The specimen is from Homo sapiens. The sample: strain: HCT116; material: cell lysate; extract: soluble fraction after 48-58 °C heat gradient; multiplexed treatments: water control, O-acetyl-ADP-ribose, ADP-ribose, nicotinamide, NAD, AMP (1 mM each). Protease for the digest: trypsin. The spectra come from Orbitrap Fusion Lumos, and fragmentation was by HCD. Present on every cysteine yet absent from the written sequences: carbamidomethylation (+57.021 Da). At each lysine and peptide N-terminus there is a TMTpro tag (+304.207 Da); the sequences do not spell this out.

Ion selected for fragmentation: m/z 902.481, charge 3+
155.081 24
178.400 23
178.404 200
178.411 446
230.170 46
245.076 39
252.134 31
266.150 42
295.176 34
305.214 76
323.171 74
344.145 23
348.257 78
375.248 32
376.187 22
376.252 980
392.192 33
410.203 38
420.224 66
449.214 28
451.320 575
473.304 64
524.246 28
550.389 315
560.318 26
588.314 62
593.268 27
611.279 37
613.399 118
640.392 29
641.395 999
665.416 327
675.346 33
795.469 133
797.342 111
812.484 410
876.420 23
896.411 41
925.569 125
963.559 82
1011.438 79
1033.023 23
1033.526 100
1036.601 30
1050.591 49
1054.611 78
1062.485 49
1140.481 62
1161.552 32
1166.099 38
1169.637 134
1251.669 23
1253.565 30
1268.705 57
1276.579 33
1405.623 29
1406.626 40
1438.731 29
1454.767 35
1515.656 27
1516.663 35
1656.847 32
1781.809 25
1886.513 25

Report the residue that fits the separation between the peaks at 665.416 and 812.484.
The observed gap, 147.068, agrees with the residue mass of phenylalanine (F), 147.068.

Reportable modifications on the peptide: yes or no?
Nope.

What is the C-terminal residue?
Residue: lysine (K).

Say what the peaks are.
[(451.320, "y1"), (550.389, "y2"), (665.416, "y3"), (812.484, "y4"), (925.569, "y5"), (1054.611, "y6"), (1169.637, "y7"), (1268.705, "y8"), (1454.767, "y10"), (1033.023, "y18^2"), (376.252, "b1"), (473.304, "b2"), (641.395, "b4"), (795.469, "b6"), (963.559, "b8"), (1050.591, "b9"), (1251.669, "b12"), (1036.601, "y6-H2O"), (348.257, "a1"), (613.399, "a4"), (155.081, "internal PG"), (245.076, "internal DE"), (252.134, "internal PGP"), (266.150, "internal PPA"), (323.171, "internal PAPG"), (344.145, "internal EVD"), (376.187, "internal LFD"), (410.203, "internal PGPAS"), (420.224, "internal PPAPG"), (305.214, "whole tag")]

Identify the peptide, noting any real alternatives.
APPAPGPASGGSGEVDELFDVK 0.99

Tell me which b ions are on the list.
b1, b2, b4, b6, b8, b9 and b12.

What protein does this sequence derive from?
Coatomer subunit epsilon (COPE, O14579), residues 2 to 23.

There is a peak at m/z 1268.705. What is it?
Identity of m/z 1268.705: y8 - the last 8 residues (VDELFDVK), charge 1+.

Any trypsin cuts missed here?
No site was missed.